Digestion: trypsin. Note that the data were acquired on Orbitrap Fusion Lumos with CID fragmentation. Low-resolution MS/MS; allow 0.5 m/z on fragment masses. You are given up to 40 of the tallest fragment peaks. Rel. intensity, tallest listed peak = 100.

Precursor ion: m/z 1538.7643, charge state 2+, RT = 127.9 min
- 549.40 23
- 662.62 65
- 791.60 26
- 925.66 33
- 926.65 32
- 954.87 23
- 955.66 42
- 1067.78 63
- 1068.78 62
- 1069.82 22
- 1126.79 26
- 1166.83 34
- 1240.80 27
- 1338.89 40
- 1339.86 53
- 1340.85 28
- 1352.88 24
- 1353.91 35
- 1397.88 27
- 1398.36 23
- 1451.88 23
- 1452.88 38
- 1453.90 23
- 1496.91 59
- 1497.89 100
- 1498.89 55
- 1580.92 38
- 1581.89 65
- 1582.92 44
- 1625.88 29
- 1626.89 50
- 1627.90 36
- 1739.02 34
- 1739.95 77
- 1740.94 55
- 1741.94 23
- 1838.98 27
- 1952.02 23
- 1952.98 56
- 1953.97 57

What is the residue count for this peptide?
The peptide is 25 residues long.

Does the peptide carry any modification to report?
No, none.

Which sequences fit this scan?
FHFNEIHSLNVLEGSWVLYELPNYR, probability 99%

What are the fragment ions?
| m/z | ion |
|---|---|
| 549.40 | y4 |
| 662.62 | y5 |
| 791.60 | y6 |
| 925.66 | b7 |
| 1067.78 | y8 |
| 1166.83 | y9 |
| 1338.89 | b11 |
| 1352.88 | y10 |
| 1451.88 | b12 |
| 1496.91 | y12 |
| 1580.92 | b13 |
| 1625.88 | y13 |
| 1739.02 | y14 |
| 1952.02 | y16 |